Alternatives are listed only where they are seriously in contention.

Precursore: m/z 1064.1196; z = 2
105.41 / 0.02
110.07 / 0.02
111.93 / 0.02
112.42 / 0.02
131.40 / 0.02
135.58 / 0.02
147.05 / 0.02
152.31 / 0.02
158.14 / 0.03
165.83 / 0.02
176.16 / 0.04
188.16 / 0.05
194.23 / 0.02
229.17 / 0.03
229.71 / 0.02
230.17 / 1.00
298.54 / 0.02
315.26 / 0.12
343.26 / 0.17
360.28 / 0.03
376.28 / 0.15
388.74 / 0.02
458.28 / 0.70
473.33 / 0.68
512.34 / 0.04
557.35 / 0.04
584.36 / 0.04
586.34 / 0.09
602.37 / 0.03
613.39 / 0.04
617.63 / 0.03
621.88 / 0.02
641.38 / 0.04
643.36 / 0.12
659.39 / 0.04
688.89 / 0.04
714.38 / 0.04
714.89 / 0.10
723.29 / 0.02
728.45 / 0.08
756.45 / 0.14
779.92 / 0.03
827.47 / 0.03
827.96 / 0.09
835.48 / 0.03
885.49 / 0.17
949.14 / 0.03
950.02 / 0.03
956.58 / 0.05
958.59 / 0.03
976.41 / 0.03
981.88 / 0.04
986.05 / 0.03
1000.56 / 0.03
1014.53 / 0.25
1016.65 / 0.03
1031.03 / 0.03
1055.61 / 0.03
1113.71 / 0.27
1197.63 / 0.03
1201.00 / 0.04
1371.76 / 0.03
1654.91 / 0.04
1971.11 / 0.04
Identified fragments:
- y1+, 376.28
- y2+, 473.33
- y3+, 602.37
- y5+, 1016.65
- y6+, 1113.71
- y6++, 557.35
- y7++, 621.88
- y11++, 835.48
- b1+, 343.26
- b2+, 458.28
- b3+, 586.34
- b4+, 643.36
- b5+, 756.45
- b6+, 885.49
- b7+, 1014.53
- b11+, 1654.91
- b11++, 827.96
- y3-H2O+, 584.36
- a1+, 315.26
- a5+, 728.45
- p-NH3++, 1055.61
- int. PGK[TMT6plex], 512.34
- int. EPGK[TMT6plex], 641.38
- whole tag, 230.17
Sequence: [TMT6plex]-IDQGLEEPGK[TMT6plex]EPK[TMT6plex] (confident)
Mods: a TMT 6/10/11-plex tag on the N-terminus, a TMT 6/10/11-plex tag on K10 and a TMT 6/10/11-plex tag on K13 | Formula: C86[13C]12H162N19[15N]3O29 | Calculated mass: 2126.2192 Da | Error: +2.6 ppm | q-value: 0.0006 | Source protein: Nestin (Nes, Q6P5H2) | Protein positions: 1390-1402 | Organism: Mus musculus | Residues whose order the peaks leave open: G9-K10

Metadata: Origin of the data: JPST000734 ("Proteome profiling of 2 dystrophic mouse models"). Sample origin: Mus musculus. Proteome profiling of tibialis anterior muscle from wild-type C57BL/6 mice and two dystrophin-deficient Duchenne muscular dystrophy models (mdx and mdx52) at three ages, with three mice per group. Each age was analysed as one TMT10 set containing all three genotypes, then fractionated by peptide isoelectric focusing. The sample: strain: C57BL/6 background; material: tibialis anterior muscle; health: mixed: healthy and Duchenne muscular dystrophy models; time: 16 weeks of age; multiplexed genotypes: wild type, mdx, mdx52 (3 mice each); fraction: IEF fraction 45. The digestion used trypsin. Fragmentation was carried out by HCD, with Q Exactive as the instrument.